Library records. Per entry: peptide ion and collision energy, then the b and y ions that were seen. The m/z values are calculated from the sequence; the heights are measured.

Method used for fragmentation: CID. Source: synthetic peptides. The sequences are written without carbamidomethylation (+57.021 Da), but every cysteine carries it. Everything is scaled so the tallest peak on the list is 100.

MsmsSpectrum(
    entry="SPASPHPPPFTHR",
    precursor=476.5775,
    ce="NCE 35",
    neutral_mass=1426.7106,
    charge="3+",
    Mz=np.array([156.5926, 175.1190, 185.0921, 207.1164, 256.1292, 280.6506, 289.1401, 312.1779, 329.1770, 343.1612, 377.7034, 386.1928, 413.2256, 426.2298, 434.7192, 440.2140, 494.7592, 508.2534, 543.2856, 558.7773, 560.2939, 577.2729, 586.8016, 622.3202, 627.3067, 657.3467, 670.8466, 674.3256, 754.3995, 771.3784, 851.4523, 868.4312, 988.5112, 1015.4996, 1085.5640, 1116.5472]),
    ab=np.array([1, 2, 9, 1, 5, 1, 2, 1, 4, 5, 11, 2, 3, 70, 1, 3, 19, 1, 15, 2, 5, 51, 33, 100, 6, 9, 5, 1, 6, 1, 14, 1, 1, 1, 1, 1]),
    ann=["y2 2+", "y1", "b2", "y3 2+", "b3", "y4 2+", "b6 2+", "y2", "y5 2+", "b4", "y6 2+", "b8 2+", "y3", "y7 2+", "b9 2+", "b5", "y8 2+", "b10 2+", "y9 2+", "b11 2+", "y4", "b6", "y10 2+", "y11 2+", "b12 2+", "y5", "y12 2+", "b7", "y6", "b8", "y7", "b9", "y8", "b10", "y9", "b11"]
)

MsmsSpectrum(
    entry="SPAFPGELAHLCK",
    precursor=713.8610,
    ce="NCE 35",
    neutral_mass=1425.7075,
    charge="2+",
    Mz=np.array([256.1292, 307.1435, 371.2074, 403.1976, 420.2275, 435.7287, 464.2395, 500.2504, 504.2509, 512.7659, 557.2719, 557.2864, 560.7929, 586.3000, 621.8186, 628.3235, 670.3450, 686.3144, 741.4076, 799.3985, 870.4356, 870.4502, 927.4717, 1007.4945, 1024.5244, 1120.5786, 1171.5929, 1242.6300, 1280.6093, 1339.6827]),
    ab=np.array([10, 3, 1, 17, 3, 1, 1, 1, 1, 9, 7, 7, 1, 22, 16, 6, 5, 4, 4, 2, 4, 4, 4, 5, 100, 4, 7, 3, 2, 1]),
    ann=["b3", "y2", "y6 2+", "b4", "y3", "y7 2+", "y8 2+", "b5", "b10 2+", "y9 2+", "b6", "y4", "b11 2+", "y10 2+", "y11 2+", "y5", "y12 2+", "b7", "y6", "b8", "b9", "y7", "y8", "b10", "y9", "b11", "y10", "y11", "b12", "y12"]
)

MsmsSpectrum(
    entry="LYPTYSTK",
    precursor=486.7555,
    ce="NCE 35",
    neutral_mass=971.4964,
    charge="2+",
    Mz=np.array([147.1128, 277.1547, 300.1554, 335.1925, 348.6818, 374.2074, 430.2134, 475.2551, 498.2558, 599.3035, 638.3184, 696.3563, 725.3505, 826.3981, 859.4196]),
    ab=np.array([1, 37, 1, 1, 28, 1, 1, 1, 1, 1, 1, 100, 1, 1, 1]),
    ann=["y1", "b2", "y5 2+", "y3", "y6 2+", "b3", "y7 2+", "b4", "y4", "y5", "b5", "y6", "b6", "b7", "y7"]
)

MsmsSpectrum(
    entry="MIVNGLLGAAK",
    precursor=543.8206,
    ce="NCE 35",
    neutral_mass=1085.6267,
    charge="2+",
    Mz=np.array([218.1499, 230.1499, 245.1318, 289.1870, 315.2027, 344.2002, 346.2085, 372.2242, 458.2432, 459.2926, 515.2646, 572.3766, 628.3487, 629.3981, 741.4327, 743.4410, 798.4542, 842.5094, 869.4913, 940.5284, 955.5935]),
    ab=np.array([11, 2, 75, 6, 3, 25, 18, 2, 14, 16, 22, 7, 4, 29, 8, 38, 6, 100, 6, 36, 4]),
    ann=["y2", "y5 2+", "b2", "y3", "y7 2+", "b3", "y4", "y8 2+", "b4", "y5", "b5", "y6", "b6", "y7", "b7", "y8", "b8", "y9", "b9", "b10", "y10"]
)